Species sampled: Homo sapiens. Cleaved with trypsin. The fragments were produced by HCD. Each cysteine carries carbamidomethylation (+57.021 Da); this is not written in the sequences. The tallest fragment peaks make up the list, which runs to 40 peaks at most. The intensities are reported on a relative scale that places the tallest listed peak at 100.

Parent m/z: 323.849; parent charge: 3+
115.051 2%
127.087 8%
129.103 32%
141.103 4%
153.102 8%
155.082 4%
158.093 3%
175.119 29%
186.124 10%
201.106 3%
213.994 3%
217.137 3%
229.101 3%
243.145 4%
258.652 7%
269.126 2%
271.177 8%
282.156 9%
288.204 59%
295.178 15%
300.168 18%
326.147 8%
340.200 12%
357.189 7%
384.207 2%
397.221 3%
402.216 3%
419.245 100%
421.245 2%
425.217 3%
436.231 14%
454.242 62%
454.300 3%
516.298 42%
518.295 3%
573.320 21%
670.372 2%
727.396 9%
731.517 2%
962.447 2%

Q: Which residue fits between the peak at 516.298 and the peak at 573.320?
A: The spacing comes out at 57.022. That corresponds to glycine (G), residue mass 57.021.

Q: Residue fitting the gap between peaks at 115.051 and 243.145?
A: gap=128.094; residue=lysine (K); residue mass=128.095

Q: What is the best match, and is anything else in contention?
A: GGKGPGPMIR
Match confidence: secure
Other candidates: none in contention

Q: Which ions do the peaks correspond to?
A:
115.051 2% b2
127.087 8% internal GP-CO
129.103 32% n/a
141.103 4% n/a
153.102 8% n/a
155.082 4% internal GP
158.093 3% y1-NH3
175.119 29% y1
186.124 10% internal GK
201.106 3% internal PM-CO
213.994 3% n/a
217.137 3% n/a
229.101 3% internal PM
243.145 4% b3
258.652 7% y4²⁺
269.126 2% n/a
271.177 8% y2-NH3
282.156 9% b4-H2O
288.204 59% y2
295.178 15% n/a
300.168 18% b4
326.147 8% n/a
340.200 12% internal GKGP
357.189 7% n/a
384.207 2% n/a
397.221 3% b5
402.216 3% y3-NH3
419.245 100% y3
421.245 2% n/a
425.217 3% n/a
436.231 14% b6-H2O
454.242 62% b6
454.300 3% n/a
516.298 42% y4
518.295 3% n/a
573.320 21% y5
670.372 2% y6
727.396 9% y7
731.517 2% n/a
962.447 2% n/a

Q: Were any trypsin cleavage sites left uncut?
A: 1 skipped, after K3.

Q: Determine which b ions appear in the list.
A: b2, b3, b4, b5 and b6.

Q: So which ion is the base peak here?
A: m/z 419.245 is labelled y3, which refers to the last 3 residues (MIR), charge 1+.